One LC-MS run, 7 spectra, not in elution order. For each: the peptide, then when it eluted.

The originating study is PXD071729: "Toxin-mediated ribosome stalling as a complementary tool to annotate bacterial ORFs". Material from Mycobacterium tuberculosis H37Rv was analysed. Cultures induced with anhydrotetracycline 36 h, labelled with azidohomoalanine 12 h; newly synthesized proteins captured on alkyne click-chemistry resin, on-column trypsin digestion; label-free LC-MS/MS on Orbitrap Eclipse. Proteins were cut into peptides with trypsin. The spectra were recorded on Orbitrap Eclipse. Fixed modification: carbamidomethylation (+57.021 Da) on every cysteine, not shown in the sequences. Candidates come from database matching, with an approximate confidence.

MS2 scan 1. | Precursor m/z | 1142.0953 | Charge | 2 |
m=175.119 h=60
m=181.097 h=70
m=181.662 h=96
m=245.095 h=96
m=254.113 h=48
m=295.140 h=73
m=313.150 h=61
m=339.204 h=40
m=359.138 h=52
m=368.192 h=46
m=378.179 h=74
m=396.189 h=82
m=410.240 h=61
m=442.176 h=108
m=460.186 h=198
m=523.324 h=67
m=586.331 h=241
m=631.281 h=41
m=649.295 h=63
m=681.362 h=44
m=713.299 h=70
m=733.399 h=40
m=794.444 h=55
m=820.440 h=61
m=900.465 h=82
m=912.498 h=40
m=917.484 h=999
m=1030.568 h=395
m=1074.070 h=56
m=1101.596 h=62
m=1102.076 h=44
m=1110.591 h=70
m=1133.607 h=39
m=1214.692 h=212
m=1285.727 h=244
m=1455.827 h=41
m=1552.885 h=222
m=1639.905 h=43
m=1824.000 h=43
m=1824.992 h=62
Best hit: M(+15.99)PGGTPSSPGLAAILPSFPSNLR (0.99)
Assigned peaks:
m=175.119 h=60 <y1>
m=181.097 h=70 <b2-CH4SO>
m=181.662 h=96 <unassigned>
m=245.095 h=96 <b2>
m=254.113 h=48 <unassigned>
m=295.140 h=73 <b4-CH4SO>
m=313.150 h=61 <PGGT internal>
m=339.204 h=40 <PGLA internal>
m=359.138 h=52 <b4>
m=368.192 h=46 <unassigned>
m=378.179 h=74 <unassigned>
m=396.189 h=82 <b5-CH4SO>
m=410.240 h=61 <PGLAA internal>
m=442.176 h=108 <b5-H2O>
m=460.186 h=198 <b5>
m=523.324 h=67 <PGLAAI internal>
m=586.331 h=241 <y5>
m=631.281 h=41 <unassigned>
m=649.295 h=63 <unassigned>
m=681.362 h=44 <unassigned>
m=713.299 h=70 <b8-H2O>
m=733.399 h=40 <y6>
m=794.444 h=55 <unassigned>
m=820.440 h=61 <unassigned>
m=900.465 h=82 <y8-NH3>
m=912.498 h=40 <y18++>
m=917.484 h=999 <y8>
m=1030.568 h=395 <y9>
m=1074.070 h=56 <unassigned>
m=1101.596 h=62 <unassigned>
m=1102.076 h=44 <unassigned>
m=1110.591 h=70 <unassigned>
m=1133.607 h=39 <unassigned>
m=1214.692 h=212 <y11>
m=1285.727 h=244 <y12>
m=1455.827 h=41 <y14>
m=1552.885 h=222 <y15>
m=1639.905 h=43 <y16>
m=1824.000 h=43 <y18>
m=1824.992 h=62 <y18 isotope>
Retention time: 108.3 min

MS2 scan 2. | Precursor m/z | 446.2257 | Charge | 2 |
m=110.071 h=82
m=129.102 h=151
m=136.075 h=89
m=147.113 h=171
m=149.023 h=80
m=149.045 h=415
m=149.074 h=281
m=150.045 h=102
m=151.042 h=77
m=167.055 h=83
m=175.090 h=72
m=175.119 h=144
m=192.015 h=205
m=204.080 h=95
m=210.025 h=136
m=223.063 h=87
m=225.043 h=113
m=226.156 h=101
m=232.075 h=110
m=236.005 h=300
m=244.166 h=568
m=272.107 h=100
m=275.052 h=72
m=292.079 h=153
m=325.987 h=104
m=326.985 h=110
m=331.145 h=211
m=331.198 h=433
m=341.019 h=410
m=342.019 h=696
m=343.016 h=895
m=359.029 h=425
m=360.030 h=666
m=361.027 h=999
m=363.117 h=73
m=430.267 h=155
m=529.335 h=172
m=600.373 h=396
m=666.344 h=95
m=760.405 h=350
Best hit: MCAVVSPK (0.99)
Assigned peaks:
m=110.071 h=82 <unassigned>
m=129.102 h=151 <y1-H2O>
m=136.075 h=89 <unassigned>
m=147.113 h=171 <y1>
m=149.023 h=80 <unassigned>
m=149.045 h=415 <unassigned>
m=149.074 h=281 <unassigned>
m=150.045 h=102 <unassigned>
m=151.042 h=77 <unassigned>
m=167.055 h=83 <unassigned>
m=175.090 h=72 <unassigned>
m=175.119 h=144 <unassigned>
m=192.015 h=205 <unassigned>
m=204.080 h=95 <unassigned>
m=210.025 h=136 <unassigned>
m=223.063 h=87 <unassigned>
m=225.043 h=113 <unassigned>
m=226.156 h=101 <y2-H2O>
m=232.075 h=110 <unassigned>
m=236.005 h=300 <unassigned>
m=244.166 h=568 <y2>
m=272.107 h=100 <unassigned>
m=275.052 h=72 <unassigned>
m=292.079 h=153 <b2>
m=325.987 h=104 <unassigned>
m=326.985 h=110 <unassigned>
m=331.145 h=211 <CAV internal>
m=331.198 h=433 <y3>
m=341.019 h=410 <unassigned>
m=342.019 h=696 <unassigned>
m=343.016 h=895 <unassigned>
m=359.029 h=425 <unassigned>
m=360.030 h=666 <unassigned>
m=361.027 h=999 <unassigned>
m=363.117 h=73 <b3>
m=430.267 h=155 <y4>
m=529.335 h=172 <y5>
m=600.373 h=396 <y6>
m=666.344 h=95 <unassigned>
m=760.405 h=350 <y7>
Retention time: 38.5 min

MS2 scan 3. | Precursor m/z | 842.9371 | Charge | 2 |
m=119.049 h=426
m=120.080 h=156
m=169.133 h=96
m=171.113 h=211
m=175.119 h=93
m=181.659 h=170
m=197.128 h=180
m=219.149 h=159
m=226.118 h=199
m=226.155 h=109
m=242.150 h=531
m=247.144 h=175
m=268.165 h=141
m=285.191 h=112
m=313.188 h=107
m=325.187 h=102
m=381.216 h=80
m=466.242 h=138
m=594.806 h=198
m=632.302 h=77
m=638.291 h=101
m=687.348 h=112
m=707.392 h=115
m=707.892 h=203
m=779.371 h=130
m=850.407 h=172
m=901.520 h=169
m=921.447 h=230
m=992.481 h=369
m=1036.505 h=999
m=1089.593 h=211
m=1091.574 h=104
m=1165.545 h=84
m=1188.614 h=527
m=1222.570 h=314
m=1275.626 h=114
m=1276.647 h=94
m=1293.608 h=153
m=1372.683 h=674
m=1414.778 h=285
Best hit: VAAAPSPVAAAFNDEVR (0.99)
Assigned peaks:
m=119.049 h=426 <unassigned>
m=120.080 h=156 <imm F>
m=169.133 h=96 <PV-CO internal>
m=171.113 h=211 <b2>
m=175.119 h=93 <y1>
m=181.659 h=170 <unassigned>
m=197.128 h=180 <PV internal>
m=219.149 h=159 <unassigned>
m=226.118 h=199 <unassigned>
m=226.155 h=109 <unassigned>
m=242.150 h=531 <b3>
m=247.144 h=175 <unassigned>
m=268.165 h=141 <PVA internal>
m=285.191 h=112 <a4>
m=313.188 h=107 <b4>
m=325.187 h=102 <unassigned>
m=381.216 h=80 <PSPV internal>
m=466.242 h=138 <unassigned>
m=594.806 h=198 <y11++>
m=632.302 h=77 <y5>
m=638.291 h=101 <unassigned>
m=687.348 h=112 <unassigned>
m=707.392 h=115 <unassigned>
m=707.892 h=203 <unassigned>
m=779.371 h=130 <y6>
m=850.407 h=172 <y7>
m=901.520 h=169 <unassigned>
m=921.447 h=230 <y8>
m=992.481 h=369 <y9>
m=1036.505 h=999 <unassigned>
m=1089.593 h=211 <unassigned>
m=1091.574 h=104 <unassigned>
m=1165.545 h=84 <unassigned>
m=1188.614 h=527 <y11>
m=1222.570 h=314 <unassigned>
m=1275.626 h=114 <y12>
m=1276.647 h=94 <unassigned>
m=1293.608 h=153 <unassigned>
m=1372.683 h=674 <y13>
m=1414.778 h=285 <unassigned>
Retention time: 83.8 min

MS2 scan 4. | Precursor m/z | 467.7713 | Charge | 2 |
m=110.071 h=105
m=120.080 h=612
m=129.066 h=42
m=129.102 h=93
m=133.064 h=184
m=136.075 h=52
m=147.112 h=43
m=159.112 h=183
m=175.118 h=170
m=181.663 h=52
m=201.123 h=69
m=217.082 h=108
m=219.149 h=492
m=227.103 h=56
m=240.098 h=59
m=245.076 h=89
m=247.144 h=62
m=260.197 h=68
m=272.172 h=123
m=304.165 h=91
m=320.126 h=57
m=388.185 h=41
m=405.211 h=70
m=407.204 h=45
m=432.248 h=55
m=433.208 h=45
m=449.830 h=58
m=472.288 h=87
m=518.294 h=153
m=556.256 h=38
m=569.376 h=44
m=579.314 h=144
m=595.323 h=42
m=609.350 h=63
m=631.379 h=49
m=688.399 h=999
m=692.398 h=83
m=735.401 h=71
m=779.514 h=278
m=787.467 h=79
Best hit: FVGLLTER (0.99)
Assigned peaks:
m=110.071 h=105 <unassigned>
m=120.080 h=612 <imm F>
m=129.066 h=42 <unassigned>
m=129.102 h=93 <unassigned>
m=133.064 h=184 <unassigned>
m=136.075 h=52 <unassigned>
m=147.112 h=43 <unassigned>
m=159.112 h=183 <unassigned>
m=175.118 h=170 <y1>
m=181.663 h=52 <unassigned>
m=201.123 h=69 <unassigned>
m=217.082 h=108 <unassigned>
m=219.149 h=492 <a2>
m=227.103 h=56 <unassigned>
m=240.098 h=59 <unassigned>
m=245.076 h=89 <unassigned>
m=247.144 h=62 <b2>
m=260.197 h=68 <unassigned>
m=272.172 h=123 <unassigned>
m=304.165 h=91 <b3>
m=320.126 h=57 <unassigned>
m=388.185 h=41 <y3-NH3>
m=405.211 h=70 <y3>
m=407.204 h=45 <unassigned>
m=432.248 h=55 <unassigned>
m=433.208 h=45 <unassigned>
m=449.830 h=58 <unassigned>
m=472.288 h=87 <unassigned>
m=518.294 h=153 <y4>
m=556.256 h=38 <unassigned>
m=569.376 h=44 <unassigned>
m=579.314 h=144 <unassigned>
m=595.323 h=42 <unassigned>
m=609.350 h=63 <unassigned>
m=631.379 h=49 <b6>
m=688.399 h=999 <y6>
m=692.398 h=83 <unassigned>
m=735.401 h=71 <unassigned>
m=779.514 h=278 <unassigned>
m=787.467 h=79 <y7>
Retention time: 74.9 min

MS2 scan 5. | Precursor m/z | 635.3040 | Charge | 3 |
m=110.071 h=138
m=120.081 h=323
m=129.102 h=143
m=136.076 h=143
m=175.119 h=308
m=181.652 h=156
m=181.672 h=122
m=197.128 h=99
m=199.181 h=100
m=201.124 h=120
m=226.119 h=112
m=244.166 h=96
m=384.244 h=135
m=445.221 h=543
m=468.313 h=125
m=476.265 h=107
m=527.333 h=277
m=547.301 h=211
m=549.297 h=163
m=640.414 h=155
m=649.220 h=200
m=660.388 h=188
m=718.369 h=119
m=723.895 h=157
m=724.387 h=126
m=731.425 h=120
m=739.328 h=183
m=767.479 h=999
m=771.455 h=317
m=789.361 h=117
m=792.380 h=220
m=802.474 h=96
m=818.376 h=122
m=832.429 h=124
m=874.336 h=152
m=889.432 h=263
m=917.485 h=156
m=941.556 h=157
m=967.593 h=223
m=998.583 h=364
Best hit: RCDCGPQLDAALAMVAR (0.99)
Assigned peaks:
m=110.071 h=138 <unassigned>
m=120.081 h=323 <unassigned>
m=129.102 h=143 <unassigned>
m=136.076 h=143 <unassigned>
m=175.119 h=308 <y1>
m=181.652 h=156 <unassigned>
m=181.672 h=122 <unassigned>
m=197.128 h=99 <unassigned>
m=199.181 h=100 <unassigned>
m=201.124 h=120 <unassigned>
m=226.119 h=112 <unassigned>
m=244.166 h=96 <unassigned>
m=384.244 h=135 <unassigned>
m=445.221 h=543 <unassigned>
m=468.313 h=125 <unassigned>
m=476.265 h=107 <y4>
m=527.333 h=277 <unassigned>
m=547.301 h=211 <y5>
m=549.297 h=163 <unassigned>
m=640.414 h=155 <unassigned>
m=649.220 h=200 <b5>
m=660.388 h=188 <y6>
m=718.369 h=119 <unassigned>
m=723.895 h=157 <unassigned>
m=724.387 h=126 <unassigned>
m=731.425 h=120 <y7>
m=739.328 h=183 <unassigned>
m=767.479 h=999 <unassigned>
m=771.455 h=317 <unassigned>
m=789.361 h=117 <unassigned>
m=792.380 h=220 <unassigned>
m=802.474 h=96 <y8>
m=818.376 h=122 <unassigned>
m=832.429 h=124 <unassigned>
m=874.336 h=152 <b7>
m=889.432 h=263 <unassigned>
m=917.485 h=156 <y9>
m=941.556 h=157 <unassigned>
m=967.593 h=223 <unassigned>
m=998.583 h=364 <unassigned>
Probably co-isolated: ATVGGLMLPVGVR, 2+, precursor 635.37. Ions: y5 527.33, y6 640.41, y7 771.46, y9 941.56, y10 998.58
Retention time: 95.1 min

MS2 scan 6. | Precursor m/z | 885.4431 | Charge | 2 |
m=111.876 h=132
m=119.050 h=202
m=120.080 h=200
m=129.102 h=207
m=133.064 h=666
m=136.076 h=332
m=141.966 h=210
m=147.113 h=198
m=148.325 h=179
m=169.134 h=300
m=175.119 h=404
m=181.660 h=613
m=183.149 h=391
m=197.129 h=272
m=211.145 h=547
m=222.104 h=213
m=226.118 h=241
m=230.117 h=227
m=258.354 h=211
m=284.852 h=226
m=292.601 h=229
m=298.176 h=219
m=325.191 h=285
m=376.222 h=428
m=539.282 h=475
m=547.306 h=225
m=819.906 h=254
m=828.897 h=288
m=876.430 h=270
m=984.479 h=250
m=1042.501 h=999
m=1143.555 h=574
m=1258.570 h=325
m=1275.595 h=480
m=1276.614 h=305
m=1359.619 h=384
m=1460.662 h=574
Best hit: IPVTTDTPFCVYSAAK (0.99)
Assigned peaks:
m=111.876 h=132 <unassigned>
m=119.050 h=202 <unassigned>
m=120.080 h=200 <imm F>
m=129.102 h=207 <y1-H2O>
m=133.064 h=666 <unassigned>
m=136.076 h=332 <imm Y>
m=141.966 h=210 <unassigned>
m=147.113 h=198 <y1>
m=148.325 h=179 <unassigned>
m=169.134 h=300 <PV-CO internal>
m=175.119 h=404 <unassigned>
m=181.660 h=613 <unassigned>
m=183.149 h=391 <a2>
m=197.129 h=272 <PV internal>
m=211.145 h=547 <b2>
m=222.104 h=213 <unassigned>
m=226.118 h=241 <unassigned>
m=230.117 h=227 <unassigned>
m=258.354 h=211 <unassigned>
m=284.852 h=226 <unassigned>
m=292.601 h=229 <unassigned>
m=298.176 h=219 <PVT internal>
m=325.191 h=285 <unassigned>
m=376.222 h=428 <y4>
m=539.282 h=475 <y5>
m=547.306 h=225 <unassigned>
m=819.906 h=254 <y15-H2O++>
m=828.897 h=288 <y15++>
m=876.430 h=270 <p-H2O++>
m=984.479 h=250 <unassigned>
m=1042.501 h=999 <y9>
m=1143.555 h=574 <y10>
m=1258.570 h=325 <y11>
m=1275.595 h=480 <unassigned>
m=1276.614 h=305 <unassigned>
m=1359.619 h=384 <y12>
m=1460.662 h=574 <y13>
Retention time: 89.0 min

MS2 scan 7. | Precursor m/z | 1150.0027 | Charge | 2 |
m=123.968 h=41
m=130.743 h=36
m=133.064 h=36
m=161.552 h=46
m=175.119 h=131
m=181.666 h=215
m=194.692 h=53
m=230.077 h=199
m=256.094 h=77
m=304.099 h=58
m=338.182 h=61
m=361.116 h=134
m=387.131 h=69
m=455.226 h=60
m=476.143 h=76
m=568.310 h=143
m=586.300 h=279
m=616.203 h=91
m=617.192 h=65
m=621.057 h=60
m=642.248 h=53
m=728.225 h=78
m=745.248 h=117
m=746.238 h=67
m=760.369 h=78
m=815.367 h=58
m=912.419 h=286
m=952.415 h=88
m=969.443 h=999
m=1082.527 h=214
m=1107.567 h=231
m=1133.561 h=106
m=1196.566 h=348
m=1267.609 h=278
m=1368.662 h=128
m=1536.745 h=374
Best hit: NDMDGTEPATANIGPGGDFTYR (0.99)
Assigned peaks:
m=123.968 h=41 <unassigned>
m=130.743 h=36 <unassigned>
m=133.064 h=36 <unassigned>
m=161.552 h=46 <unassigned>
m=175.119 h=131 <y1>
m=181.666 h=215 <unassigned>
m=194.692 h=53 <unassigned>
m=230.077 h=199 <b2>
m=256.094 h=77 <unassigned>
m=304.099 h=58 <MDG internal>
m=338.182 h=61 <y2>
m=361.116 h=134 <b3>
m=387.131 h=69 <unassigned>
m=455.226 h=60 <PATAN internal>
m=476.143 h=76 <b4>
m=568.310 h=143 <PATANI internal>
m=586.300 h=279 <y4>
m=616.203 h=91 <b6-H2O>
m=617.192 h=65 <b6-NH3>
m=621.057 h=60 <unassigned>
m=642.248 h=53 <unassigned>
m=728.225 h=78 <unassigned>
m=745.248 h=117 <b7-H2O>
m=746.238 h=67 <b7-NH3>
m=760.369 h=78 <y15-NH3++>
m=815.367 h=58 <y7>
m=912.419 h=286 <y8>
m=952.415 h=88 <y9-NH3>
m=969.443 h=999 <y9>
m=1082.527 h=214 <y10>
m=1107.567 h=231 <unassigned>
m=1133.561 h=106 <unassigned>
m=1196.566 h=348 <y11>
m=1267.609 h=278 <y12>
m=1368.662 h=128 <y13>
m=1536.745 h=374 <y15>
Retention time: 77.3 min